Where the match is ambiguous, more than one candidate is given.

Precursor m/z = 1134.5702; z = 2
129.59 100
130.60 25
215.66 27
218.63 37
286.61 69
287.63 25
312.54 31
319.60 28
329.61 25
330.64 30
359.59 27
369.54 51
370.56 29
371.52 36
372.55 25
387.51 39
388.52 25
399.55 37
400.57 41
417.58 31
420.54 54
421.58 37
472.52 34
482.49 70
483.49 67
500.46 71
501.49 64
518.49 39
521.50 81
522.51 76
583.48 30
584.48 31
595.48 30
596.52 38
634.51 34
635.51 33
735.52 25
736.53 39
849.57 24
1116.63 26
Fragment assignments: none
Possible sequences: no confident match
Measured neutral mass: 2267.126 Da

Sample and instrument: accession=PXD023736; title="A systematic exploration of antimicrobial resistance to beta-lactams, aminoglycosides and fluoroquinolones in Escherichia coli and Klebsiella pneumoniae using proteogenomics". Sample species: Escherichia coli. Recorded for this sample: material: cell pellet; medium: Mueller-Hinton II broth; time: overnight culture. For digestion, trypsin was used. Spectra were recorded on Orbitrap Fusion Lumos using HCD fragmentation. Fragments were measured at unit resolution, so match them within 0.5 m/z.